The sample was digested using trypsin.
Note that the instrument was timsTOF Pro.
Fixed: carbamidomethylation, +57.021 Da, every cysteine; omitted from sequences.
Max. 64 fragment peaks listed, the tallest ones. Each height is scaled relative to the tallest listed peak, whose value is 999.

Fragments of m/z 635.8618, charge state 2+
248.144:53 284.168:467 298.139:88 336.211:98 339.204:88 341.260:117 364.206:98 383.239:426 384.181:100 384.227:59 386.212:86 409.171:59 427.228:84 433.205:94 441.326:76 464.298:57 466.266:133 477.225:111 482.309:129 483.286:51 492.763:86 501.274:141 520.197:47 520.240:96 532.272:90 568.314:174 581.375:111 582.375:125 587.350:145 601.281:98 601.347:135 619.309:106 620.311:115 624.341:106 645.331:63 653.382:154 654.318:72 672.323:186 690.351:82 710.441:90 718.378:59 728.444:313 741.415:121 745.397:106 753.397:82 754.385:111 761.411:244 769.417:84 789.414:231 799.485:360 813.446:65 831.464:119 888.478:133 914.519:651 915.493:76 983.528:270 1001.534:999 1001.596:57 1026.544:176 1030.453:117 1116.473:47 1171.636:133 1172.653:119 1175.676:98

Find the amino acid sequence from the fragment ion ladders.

The neutral mass of the precursor (m/z 635.8618, 2+) is 1269.709 Da.

y-ion series, C-terminus onward, starting at 19.018 (water plus a proton):
y2 284.168: +265.150 = a gap that fits H + K (order open)
y3 383.239: +99.071 = V
y4 482.309: +99.070 = V
y5 581.375: +99.066 = V
y6 728.444: +147.069 = F
y7 799.485: +71.041 = A
y8 914.519: +115.034 = D
y9 1001.534: +87.015 = S
y11 1171.636: +170.102 = a gap that fits A + V, or G + L/I (order open)
The whole peptide (MH+) lies 99.08 above the last y ion, matching V

The b ladder begins at 1.007 (a proton) and is read from the N-terminus:
b? 690.351: +689.344 = residues left unassigned
b? 789.414: +99.063 = V
b? 888.478: +99.064 = V
MH+ less water exceeds the last b ion by 364.23, corresponding to residues left unassigned

Sequence with mass gaps: V<170.102>SDAFVVV<265.150>.

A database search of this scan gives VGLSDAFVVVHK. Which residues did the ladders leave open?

170.102 = GL (calculated 170.106)
265.150 = HK (calculated 265.154)
Its calculated mass is 1269.708 Da, and the precursor gives 1269.709.

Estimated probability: 99%
Annotated peaks: 284.168: y2; 339.204: b4-H2O; 383.239: y3; 433.205: internal DAFV; 464.298: y4-H2O; 482.309: y4; 492.763: y9-NH3(2+); 501.274: y9(2+); 581.375: y5; 672.323: b7-H2O; 690.351: b7; 728.444: y6; 789.414: b8; 799.485: y7; 888.478: b9; 914.519: y8; 983.528: y9-H2O; 1001.534: y9; 1171.636: y11